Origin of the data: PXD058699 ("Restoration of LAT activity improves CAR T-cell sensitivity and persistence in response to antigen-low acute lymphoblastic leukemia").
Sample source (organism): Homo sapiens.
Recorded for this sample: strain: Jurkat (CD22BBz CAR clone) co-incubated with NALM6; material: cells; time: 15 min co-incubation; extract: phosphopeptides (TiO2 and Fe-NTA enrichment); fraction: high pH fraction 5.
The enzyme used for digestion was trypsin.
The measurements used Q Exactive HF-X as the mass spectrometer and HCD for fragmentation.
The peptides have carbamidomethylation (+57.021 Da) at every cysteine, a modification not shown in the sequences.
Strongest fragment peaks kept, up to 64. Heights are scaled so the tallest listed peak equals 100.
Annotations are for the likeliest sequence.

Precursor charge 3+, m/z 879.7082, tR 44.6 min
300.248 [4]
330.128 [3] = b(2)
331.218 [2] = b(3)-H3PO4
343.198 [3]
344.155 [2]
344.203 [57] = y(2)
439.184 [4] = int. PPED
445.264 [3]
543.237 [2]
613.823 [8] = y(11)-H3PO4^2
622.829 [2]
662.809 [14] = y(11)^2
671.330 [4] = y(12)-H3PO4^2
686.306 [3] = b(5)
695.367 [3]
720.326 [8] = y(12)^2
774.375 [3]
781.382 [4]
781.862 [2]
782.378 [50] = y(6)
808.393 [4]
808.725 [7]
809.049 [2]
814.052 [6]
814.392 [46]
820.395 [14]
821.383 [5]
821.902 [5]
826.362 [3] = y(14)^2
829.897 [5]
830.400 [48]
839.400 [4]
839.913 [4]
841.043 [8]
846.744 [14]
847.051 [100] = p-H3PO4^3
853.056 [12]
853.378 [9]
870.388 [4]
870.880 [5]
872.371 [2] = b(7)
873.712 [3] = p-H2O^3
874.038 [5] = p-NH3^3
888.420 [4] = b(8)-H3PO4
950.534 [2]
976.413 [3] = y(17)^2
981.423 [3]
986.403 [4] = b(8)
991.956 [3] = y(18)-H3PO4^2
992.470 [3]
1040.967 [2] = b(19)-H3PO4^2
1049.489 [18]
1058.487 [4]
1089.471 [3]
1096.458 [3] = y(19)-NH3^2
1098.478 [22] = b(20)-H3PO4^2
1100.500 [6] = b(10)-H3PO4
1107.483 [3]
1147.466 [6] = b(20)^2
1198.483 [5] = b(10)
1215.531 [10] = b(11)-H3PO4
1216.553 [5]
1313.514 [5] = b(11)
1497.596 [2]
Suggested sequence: R[+6.0201]S[+79.9663]VQEGENPDDGVR[+6.0201]GS[+79.9663]PPEDYR[+6.0201] 99%
Modified residues: a heavy SILAC label on R1, phosphorylation on S2, a heavy SILAC label on R14, phosphorylation on S16 and a heavy SILAC label on R22
Chemical formula: C82[13C]18H157N33O46P2
Precursor mass error: -0.4 ppm
Explained intensity: 55%
Backbone bonds with an ion: 8 of 21
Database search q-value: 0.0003
Taxon: Homo sapiens
Neutral mass: 2636.103 Da